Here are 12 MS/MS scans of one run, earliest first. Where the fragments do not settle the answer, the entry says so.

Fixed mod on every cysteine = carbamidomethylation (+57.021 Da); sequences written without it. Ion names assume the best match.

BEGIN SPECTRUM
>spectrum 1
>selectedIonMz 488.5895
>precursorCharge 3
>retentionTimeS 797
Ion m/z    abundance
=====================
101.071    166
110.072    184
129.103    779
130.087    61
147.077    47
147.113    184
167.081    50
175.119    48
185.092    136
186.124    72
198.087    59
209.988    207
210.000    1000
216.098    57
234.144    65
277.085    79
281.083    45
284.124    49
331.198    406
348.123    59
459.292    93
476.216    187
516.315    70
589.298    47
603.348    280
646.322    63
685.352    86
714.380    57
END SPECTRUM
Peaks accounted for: 147.113 -> y1 | 234.144 -> y2 | 331.198 -> y3 | 459.292 -> y4 | 516.315 -> y5 | 603.348 -> y6 | 476.216 -> b4 | 589.298 -> b5 | 646.322 -> b6 | 129.103 -> y1-H2O | 130.087 -> y1-NH3 | 714.380 -> y7-NH3 | 348.123 -> internal M[Oxidation]EA | 101.071 -> immonium Q
Proposed sequence: KM[Oxidation]EALGSQSGKPSK, 99%

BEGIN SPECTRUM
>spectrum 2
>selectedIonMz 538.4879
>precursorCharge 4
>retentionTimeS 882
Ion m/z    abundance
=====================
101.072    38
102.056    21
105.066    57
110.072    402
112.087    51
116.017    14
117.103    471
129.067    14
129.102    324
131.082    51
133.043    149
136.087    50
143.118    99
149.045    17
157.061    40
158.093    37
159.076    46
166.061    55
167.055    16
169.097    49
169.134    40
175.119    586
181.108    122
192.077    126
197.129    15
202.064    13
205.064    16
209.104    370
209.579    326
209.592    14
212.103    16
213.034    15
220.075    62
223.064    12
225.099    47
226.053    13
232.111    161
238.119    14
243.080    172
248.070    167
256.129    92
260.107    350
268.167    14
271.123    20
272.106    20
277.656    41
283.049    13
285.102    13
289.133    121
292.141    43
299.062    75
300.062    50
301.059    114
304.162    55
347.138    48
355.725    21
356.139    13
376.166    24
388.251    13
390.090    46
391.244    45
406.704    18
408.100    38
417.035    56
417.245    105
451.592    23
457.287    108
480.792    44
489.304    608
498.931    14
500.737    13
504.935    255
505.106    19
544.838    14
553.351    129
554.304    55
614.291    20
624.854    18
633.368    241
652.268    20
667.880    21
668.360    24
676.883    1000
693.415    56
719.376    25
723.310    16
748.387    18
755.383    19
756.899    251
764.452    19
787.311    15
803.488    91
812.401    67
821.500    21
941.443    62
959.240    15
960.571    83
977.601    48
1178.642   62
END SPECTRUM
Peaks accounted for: 175.119 -> y1 | 304.162 -> y2 | 417.245 -> y3 | 554.304 -> y4 | 277.656 -> y4++ | 755.383 -> y6 | 812.401 -> y7 | 406.704 -> y7++ | 941.443 -> y8 | 614.291 -> y11++ | 209.104 -> b2 | 356.139 -> b3 | 787.311 -> b8 | 158.093 -> y1-NH3 | 292.141 -> b3-CH4SO | 723.310 -> b8-CH4SO | 181.108 -> a2 | 101.072 -> immonium Q | 102.056 -> immonium E | 110.072 -> immonium H | 112.087 -> immonium R-NH3
Proposed sequence: AHM[Oxidation]GTASDHSAQEGSNHLER, 99%

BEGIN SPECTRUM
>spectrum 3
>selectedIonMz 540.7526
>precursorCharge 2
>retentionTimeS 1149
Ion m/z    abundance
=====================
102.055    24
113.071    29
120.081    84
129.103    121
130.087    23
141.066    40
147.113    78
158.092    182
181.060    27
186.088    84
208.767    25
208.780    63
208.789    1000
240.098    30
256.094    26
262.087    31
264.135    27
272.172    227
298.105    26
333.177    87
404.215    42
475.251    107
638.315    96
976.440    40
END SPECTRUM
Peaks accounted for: 147.113 -> y1 | 333.177 -> y3 | 404.215 -> y4 | 475.251 -> y5 | 638.315 -> y6 | 186.088 -> b2 | 129.103 -> y1-H2O | 130.087 -> y1-NH3 | 298.105 -> b3-NH3 | 158.092 -> a2 | 102.055 -> immonium E
Proposed sequence: NAEQYAAADK, 99%

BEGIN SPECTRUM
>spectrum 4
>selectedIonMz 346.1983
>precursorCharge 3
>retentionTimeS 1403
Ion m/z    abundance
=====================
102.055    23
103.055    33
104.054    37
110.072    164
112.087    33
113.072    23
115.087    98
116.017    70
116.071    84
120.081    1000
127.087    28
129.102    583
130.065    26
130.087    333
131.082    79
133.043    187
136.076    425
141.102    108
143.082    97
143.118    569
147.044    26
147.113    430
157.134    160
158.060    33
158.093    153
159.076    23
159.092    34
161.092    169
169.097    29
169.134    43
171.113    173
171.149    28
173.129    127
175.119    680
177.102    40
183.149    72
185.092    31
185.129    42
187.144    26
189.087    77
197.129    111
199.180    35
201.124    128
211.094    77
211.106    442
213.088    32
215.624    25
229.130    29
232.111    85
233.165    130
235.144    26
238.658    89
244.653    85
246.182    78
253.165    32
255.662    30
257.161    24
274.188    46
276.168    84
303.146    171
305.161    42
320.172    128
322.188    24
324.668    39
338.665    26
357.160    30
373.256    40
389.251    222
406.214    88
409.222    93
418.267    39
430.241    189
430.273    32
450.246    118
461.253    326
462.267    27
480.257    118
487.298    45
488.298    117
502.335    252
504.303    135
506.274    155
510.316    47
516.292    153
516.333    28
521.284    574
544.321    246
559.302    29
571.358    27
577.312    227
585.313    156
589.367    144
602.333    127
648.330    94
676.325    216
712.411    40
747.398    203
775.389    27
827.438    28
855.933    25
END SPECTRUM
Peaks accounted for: none made
Proposed sequence: no reliable match

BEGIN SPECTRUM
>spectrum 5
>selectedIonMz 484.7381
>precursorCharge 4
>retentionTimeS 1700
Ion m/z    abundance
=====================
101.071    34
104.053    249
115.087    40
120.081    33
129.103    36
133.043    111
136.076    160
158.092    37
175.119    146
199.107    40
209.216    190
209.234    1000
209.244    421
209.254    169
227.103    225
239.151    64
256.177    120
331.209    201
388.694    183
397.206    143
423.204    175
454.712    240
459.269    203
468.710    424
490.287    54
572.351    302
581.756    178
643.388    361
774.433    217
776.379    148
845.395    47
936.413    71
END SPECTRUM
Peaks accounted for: 175.119 -> y1 | 331.209 -> y3 | 459.269 -> y4 | 572.351 -> y5 | 643.388 -> y6 | 774.433 -> y7 | 256.177 -> b2 | 490.287 -> b4 | 776.379 -> b8 | 388.694 -> b8++ | 936.413 -> b9 | 468.710 -> b9++ | 581.756 -> b11++ | 158.092 -> y1-NH3 | 239.151 -> b2-NH3 | 120.081 -> b2-NH3++ | 199.107 -> internal PE-CO | 227.103 -> internal PE | 101.071 -> immonium Q | 104.053 -> immonium M | 133.043 -> immonium C(cam)
Proposed sequence: VRPHGGGDCPEMALQGVR, 99%

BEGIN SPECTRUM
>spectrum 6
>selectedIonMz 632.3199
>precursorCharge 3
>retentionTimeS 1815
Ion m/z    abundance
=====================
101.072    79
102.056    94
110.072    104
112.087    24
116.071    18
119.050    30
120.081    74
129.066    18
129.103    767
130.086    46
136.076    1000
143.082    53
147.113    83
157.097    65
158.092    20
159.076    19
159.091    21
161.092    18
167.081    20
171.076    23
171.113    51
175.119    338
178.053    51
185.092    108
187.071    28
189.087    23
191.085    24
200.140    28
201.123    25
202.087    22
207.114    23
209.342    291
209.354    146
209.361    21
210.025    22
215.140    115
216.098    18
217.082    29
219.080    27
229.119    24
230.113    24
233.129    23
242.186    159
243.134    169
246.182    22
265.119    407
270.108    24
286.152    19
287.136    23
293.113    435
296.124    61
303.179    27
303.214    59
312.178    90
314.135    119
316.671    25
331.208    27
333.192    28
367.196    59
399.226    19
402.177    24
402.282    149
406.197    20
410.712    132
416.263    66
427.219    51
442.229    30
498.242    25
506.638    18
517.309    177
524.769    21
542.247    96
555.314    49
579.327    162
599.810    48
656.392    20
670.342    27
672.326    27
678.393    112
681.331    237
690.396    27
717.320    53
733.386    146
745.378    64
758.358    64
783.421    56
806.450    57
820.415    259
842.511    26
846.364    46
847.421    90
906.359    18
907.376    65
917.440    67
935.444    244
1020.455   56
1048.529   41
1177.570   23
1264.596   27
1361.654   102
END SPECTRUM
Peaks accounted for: 175.119 -> y1 | 303.214 -> y2 | 402.282 -> y3 | 517.309 -> y4 | 316.671 -> y5++ | 733.386 -> y6 | 367.196 -> y6++ | 820.415 -> y7 | 410.712 -> y7++ | 935.444 -> y8 | 1048.529 -> y9 | 524.769 -> y9++ | 1177.570 -> y10 | 1264.596 -> y11 | 1361.654 -> y12 | 681.331 -> y12++ | 745.378 -> y13++ | 293.113 -> b2 | 406.197 -> b3 | 847.421 -> b7 | 158.092 -> y1-NH3 | 917.440 -> y8-H2O | 672.326 -> y12-H2O++ | 265.119 -> a2 | 157.097 -> internal PS-CO | 161.092 -> internal ST-CO | 167.081 -> internal PS-H2O | 171.076 -> internal ST-H2O | 185.092 -> internal PS | 189.087 -> internal ST | 201.123 -> internal LD-CO | 215.140 -> internal EL-CO | 217.082 -> internal SE | 229.119 -> internal LD | 242.186 -> internal LK | 243.134 -> internal EL | 296.124 -> internal PSE-H2O | 314.135 -> internal PSE | 427.219 -> internal PSEL | 442.229 -> internal KPSE | 542.247 -> internal PSELD | 102.056 -> immonium E | 112.087 -> immonium R-NH3 | 136.076 -> immonium Y
Proposed sequence: YELKPSELDSTDDVKR, 99%

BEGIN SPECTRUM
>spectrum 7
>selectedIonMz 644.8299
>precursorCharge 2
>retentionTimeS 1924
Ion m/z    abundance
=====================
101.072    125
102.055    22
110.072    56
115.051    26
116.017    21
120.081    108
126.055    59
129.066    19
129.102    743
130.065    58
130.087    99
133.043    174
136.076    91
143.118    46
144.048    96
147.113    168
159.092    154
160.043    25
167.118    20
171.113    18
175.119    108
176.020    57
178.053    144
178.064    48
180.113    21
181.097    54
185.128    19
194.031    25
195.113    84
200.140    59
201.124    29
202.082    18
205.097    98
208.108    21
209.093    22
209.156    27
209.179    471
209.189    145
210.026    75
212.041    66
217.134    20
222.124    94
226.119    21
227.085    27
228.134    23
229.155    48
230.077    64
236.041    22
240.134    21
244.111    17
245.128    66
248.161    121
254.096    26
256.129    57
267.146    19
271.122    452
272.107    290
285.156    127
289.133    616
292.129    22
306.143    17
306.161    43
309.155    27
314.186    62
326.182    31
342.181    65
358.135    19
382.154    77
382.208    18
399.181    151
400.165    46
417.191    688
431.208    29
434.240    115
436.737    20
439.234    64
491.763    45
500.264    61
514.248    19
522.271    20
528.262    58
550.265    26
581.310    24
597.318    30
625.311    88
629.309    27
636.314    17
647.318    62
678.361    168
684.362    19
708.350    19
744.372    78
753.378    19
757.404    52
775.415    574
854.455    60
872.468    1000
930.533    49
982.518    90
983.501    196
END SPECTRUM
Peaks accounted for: 147.113 -> y1 | 248.161 -> y2 | 434.240 -> y3 | 581.310 -> y4 | 678.361 -> y5 | 775.415 -> y6 | 872.468 -> y7 | 436.737 -> y7++ | 289.133 -> b2 | 417.191 -> b3 | 514.248 -> b4 | 708.350 -> b6 | 129.102 -> y1-H2O | 130.087 -> y1-NH3 | 757.404 -> y6-H2O | 854.455 -> y7-H2O | 982.518 -> y8-H2O | 983.501 -> y8-NH3 | 491.763 -> y8-H2O++ | 271.122 -> b2-H2O | 272.107 -> b2-NH3 | 399.181 -> b3-H2O | 400.165 -> b3-NH3 | 133.043 -> a1 | 636.314 -> precursor-NH3++ | 167.118 -> internal PP-CO | 195.113 -> internal PP | 217.134 -> internal PF-CO | 226.119 -> internal QP | 245.128 -> internal PF | 342.181 -> internal PPF | 431.208 -> internal PFW | 439.234 -> internal PPPF | 528.262 -> internal PPFW | 625.311 -> internal PPPFW | 629.309 -> internal PPFWT | 101.072 -> immonium Q | 120.081 -> immonium F | 159.092 -> immonium W
Proposed sequence: CKQPPPFWTK, 99%

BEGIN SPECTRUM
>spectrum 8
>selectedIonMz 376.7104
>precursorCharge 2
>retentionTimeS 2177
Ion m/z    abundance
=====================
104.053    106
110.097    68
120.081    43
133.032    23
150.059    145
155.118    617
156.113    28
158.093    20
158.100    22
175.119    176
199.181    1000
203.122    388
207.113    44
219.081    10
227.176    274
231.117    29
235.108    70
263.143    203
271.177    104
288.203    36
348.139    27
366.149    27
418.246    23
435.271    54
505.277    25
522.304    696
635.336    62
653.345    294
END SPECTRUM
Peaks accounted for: none made
Proposed sequence: not identified

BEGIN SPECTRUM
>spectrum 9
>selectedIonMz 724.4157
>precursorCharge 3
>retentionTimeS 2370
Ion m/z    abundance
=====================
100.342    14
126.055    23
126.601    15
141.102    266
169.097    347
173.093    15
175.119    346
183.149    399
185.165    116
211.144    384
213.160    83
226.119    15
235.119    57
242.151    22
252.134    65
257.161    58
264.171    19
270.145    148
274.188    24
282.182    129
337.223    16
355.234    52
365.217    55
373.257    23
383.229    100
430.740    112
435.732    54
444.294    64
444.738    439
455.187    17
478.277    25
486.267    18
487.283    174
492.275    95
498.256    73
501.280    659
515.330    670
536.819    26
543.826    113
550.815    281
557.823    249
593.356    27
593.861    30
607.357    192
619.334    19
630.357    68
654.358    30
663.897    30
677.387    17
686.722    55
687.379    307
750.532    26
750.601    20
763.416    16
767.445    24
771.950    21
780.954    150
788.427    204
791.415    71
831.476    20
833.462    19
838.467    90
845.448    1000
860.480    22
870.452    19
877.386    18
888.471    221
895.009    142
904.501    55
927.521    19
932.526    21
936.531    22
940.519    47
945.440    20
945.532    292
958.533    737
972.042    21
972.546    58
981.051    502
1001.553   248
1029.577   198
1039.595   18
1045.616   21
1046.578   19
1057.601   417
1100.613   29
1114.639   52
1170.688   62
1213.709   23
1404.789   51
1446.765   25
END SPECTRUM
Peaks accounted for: none made
Proposed sequence: unknown

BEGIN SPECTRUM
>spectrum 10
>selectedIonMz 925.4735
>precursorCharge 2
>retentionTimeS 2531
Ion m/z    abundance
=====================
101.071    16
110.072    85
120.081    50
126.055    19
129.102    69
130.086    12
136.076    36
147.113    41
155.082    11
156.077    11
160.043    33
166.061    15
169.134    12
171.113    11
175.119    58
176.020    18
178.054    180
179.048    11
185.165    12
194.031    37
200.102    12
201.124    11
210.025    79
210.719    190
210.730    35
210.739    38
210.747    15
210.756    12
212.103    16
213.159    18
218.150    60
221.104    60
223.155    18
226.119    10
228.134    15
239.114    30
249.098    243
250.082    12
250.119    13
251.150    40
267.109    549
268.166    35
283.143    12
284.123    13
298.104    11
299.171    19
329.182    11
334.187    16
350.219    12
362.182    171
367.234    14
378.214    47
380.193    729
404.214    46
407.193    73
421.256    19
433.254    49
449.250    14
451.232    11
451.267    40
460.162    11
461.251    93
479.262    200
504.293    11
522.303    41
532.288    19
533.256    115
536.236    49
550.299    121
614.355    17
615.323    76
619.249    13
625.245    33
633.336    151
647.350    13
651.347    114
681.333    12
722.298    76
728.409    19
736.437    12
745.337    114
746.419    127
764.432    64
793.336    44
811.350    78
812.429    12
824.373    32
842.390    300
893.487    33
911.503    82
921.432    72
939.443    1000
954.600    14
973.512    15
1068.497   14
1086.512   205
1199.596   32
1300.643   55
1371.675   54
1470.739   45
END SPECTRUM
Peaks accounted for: 147.113 -> y1 | 218.150 -> y2 | 404.214 -> y4 | 533.256 -> y5 | 745.337 -> y7 | 842.390 -> y8 | 939.443 -> y9 | 1086.512 -> y10 | 1199.596 -> y11 | 1300.643 -> y12 | 1371.675 -> y13 | 1470.739 -> y14 | 267.109 -> b2 | 380.193 -> b3 | 479.262 -> b4 | 550.299 -> b5 | 651.347 -> b6 | 764.432 -> b7 | 911.503 -> b8 | 129.102 -> y1-H2O | 130.086 -> y1-NH3 | 201.124 -> y2-NH3 | 329.182 -> y3-H2O | 824.373 -> y8-H2O | 921.432 -> y9-H2O | 1068.497 -> y10-H2O | 249.098 -> b2-H2O | 362.182 -> b3-H2O | 461.251 -> b4-H2O | 532.288 -> b5-H2O | 633.336 -> b6-H2O | 746.419 -> b7-H2O | 893.487 -> b8-H2O | 239.114 -> a2 | 451.267 -> a4 | 522.303 -> a5 | 736.437 -> a7 | 171.113 -> internal VA | 185.165 -> internal LV-CO | 213.159 -> internal LV | 223.155 -> internal HL-CO | 251.150 -> internal HL | 350.219 -> internal HLV | 407.193 -> internal PPPD | 421.256 -> internal HLVA | 536.236 -> internal PPPDE | 625.245 -> internal PPDEGE | 110.072 -> immonium H | 120.081 -> immonium F
Proposed sequence: EHLVATLFPPPDEGEAK, 99%

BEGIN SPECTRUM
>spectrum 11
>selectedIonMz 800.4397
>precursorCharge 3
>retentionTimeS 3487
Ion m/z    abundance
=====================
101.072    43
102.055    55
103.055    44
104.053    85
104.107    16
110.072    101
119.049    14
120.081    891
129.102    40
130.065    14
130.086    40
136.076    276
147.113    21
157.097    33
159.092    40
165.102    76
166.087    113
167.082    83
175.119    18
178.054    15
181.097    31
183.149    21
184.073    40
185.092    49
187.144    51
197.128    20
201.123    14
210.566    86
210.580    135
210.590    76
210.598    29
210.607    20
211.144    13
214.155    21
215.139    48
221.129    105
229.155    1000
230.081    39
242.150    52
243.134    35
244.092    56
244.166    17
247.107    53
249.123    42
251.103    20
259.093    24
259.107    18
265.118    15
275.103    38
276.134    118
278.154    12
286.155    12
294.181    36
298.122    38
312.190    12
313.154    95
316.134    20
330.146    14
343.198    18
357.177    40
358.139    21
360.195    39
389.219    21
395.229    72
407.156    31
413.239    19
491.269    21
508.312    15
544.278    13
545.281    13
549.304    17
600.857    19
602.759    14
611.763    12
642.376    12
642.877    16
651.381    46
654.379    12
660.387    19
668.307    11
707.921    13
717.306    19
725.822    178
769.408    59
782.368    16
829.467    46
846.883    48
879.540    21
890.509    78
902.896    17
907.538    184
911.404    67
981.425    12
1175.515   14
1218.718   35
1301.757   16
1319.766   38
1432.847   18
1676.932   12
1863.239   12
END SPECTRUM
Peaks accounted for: none made
Proposed sequence: none found

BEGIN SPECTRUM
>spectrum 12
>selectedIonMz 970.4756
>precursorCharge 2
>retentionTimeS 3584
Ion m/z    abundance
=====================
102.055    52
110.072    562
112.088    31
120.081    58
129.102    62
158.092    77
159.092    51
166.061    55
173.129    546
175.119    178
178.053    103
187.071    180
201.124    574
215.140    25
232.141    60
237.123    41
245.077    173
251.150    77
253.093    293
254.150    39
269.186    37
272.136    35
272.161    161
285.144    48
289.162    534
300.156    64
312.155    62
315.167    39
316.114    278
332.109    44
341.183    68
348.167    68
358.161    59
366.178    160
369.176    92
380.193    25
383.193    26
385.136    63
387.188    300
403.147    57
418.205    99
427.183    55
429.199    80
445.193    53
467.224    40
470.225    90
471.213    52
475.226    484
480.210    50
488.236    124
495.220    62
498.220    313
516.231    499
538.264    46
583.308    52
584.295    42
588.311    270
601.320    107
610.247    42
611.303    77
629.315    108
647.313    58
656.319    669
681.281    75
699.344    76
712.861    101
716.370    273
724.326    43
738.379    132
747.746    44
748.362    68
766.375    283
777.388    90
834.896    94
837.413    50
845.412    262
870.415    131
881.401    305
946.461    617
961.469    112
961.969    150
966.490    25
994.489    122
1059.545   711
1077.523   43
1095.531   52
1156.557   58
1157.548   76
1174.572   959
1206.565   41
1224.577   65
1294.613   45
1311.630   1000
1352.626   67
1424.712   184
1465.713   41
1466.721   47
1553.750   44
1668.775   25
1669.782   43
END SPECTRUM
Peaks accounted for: 175.119 -> y1 | 232.141 -> y2 | 289.162 -> y3 | 418.205 -> y4 | 475.226 -> y5 | 588.311 -> y6 | 716.370 -> y7 | 845.412 -> y8 | 946.461 -> y9 | 1059.545 -> y10 | 1174.572 -> y11 | 1311.630 -> y12 | 656.319 -> y12++ | 1424.712 -> y13 | 712.861 -> y13++ | 1553.750 -> y14 | 777.388 -> y14++ | 1668.775 -> y15 | 834.896 -> y15++ | 870.415 -> y16++ | 201.124 -> b2 | 272.161 -> b3 | 387.188 -> b4 | 516.231 -> b5 | 629.315 -> b6 | 766.375 -> b7 | 881.401 -> b8 | 994.489 -> b9 | 1095.531 -> b10 | 1224.577 -> b11 | 1352.626 -> b12 | 1465.713 -> b13 | 158.092 -> y1-NH3 | 272.136 -> y3-NH3 | 699.344 -> y7-NH3 | 1156.557 -> y11-H2O | 1157.548 -> y11-NH3 | 1294.613 -> y12-NH3 | 647.313 -> y12-H2O++ | 254.150 -> b3-H2O | 369.176 -> b4-H2O | 498.220 -> b5-H2O | 611.303 -> b6-H2O | 748.362 -> b7-H2O | 1077.523 -> b10-H2O | 1206.565 -> b11-H2O | 173.129 -> a2 | 488.236 -> a5 | 601.320 -> a6 | 738.379 -> a7 | 966.490 -> a9 | 961.469 -> precursor-H2O++ | 187.071 -> internal AD | 215.140 -> internal LT | 245.077 -> internal DE | 251.150 -> internal IH | 253.093 -> internal HD | 300.156 -> internal LAD | 316.114 -> internal ADE | 358.161 -> internal DEI | 366.178 -> internal IHD | 380.193 -> internal EIH | 429.199 -> internal LADE | 467.224 -> internal HDLT | 495.220 -> internal DEIH | 102.055 -> immonium E | 110.072 -> immonium H | 112.088 -> immonium R-NH3 | 961.969 -> precursor-H2O++ isotope | 1466.721 -> b13 isotope | 1669.782 -> y15 isotope
Proposed sequence: SLADEIHDLTEQLGEGGR, 99%

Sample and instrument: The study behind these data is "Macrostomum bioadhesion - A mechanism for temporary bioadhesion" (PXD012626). organism=Macrostomum lignano. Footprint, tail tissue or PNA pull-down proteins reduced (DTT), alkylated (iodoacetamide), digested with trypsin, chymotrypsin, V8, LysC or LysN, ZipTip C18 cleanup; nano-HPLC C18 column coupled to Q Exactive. Experimental condition: strain: DV1; material: tail tissue; extract: deglycosylated. Digestion was done with trypsin. The spectra come from Q Exactive, and fragmentation was by HCD.